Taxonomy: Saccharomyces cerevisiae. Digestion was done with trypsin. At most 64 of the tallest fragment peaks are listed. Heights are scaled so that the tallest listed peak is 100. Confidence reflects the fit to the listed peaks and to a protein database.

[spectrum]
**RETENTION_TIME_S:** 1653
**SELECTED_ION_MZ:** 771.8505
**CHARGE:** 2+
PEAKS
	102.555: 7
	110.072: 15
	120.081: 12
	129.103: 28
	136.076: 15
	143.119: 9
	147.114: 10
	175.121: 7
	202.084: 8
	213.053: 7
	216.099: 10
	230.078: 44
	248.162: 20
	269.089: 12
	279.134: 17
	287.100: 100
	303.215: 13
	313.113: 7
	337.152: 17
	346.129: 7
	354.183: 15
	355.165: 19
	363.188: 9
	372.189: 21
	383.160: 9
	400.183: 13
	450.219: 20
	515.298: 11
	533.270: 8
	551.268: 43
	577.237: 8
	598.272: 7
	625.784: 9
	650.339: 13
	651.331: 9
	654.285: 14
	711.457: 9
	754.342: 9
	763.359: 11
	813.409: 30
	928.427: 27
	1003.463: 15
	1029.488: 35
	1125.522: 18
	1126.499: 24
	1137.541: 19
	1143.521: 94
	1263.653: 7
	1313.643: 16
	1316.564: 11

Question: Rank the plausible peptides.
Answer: DNGINTDYVTSDTK (high, 99%)

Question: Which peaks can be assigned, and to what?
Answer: [(129.103, "y1-H2O"), (136.076, "immonium Y"), (147.114, "y1"), (202.084, "a2"), (213.053, "b2-NH3"), (216.099, "NT internal"), (230.078, "b2"), (248.162, "y2"), (269.089, "b3-H2O"), (287.100, "b3"), (363.188, "y3"), (372.189, "a4"), (383.160, "b4-NH3"), (400.183, "b4"), (450.219, "y4"), (551.268, "y5"), (650.339, "y6"), (813.409, "y7"), (928.427, "y8"), (1029.488, "y9"), (1125.522, "y10-H2O"), (1126.499, "y10-NH3"), (1143.521, "y10"), (1313.643, "y12")]

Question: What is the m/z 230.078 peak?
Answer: The ion b2 gives the peak at m/z 230.078; it corresponds to the first 2 residues (DN), charge 1+.

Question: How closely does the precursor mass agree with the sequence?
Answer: The error is +1.2 ppm relative to the theoretical m/z of 771.8495.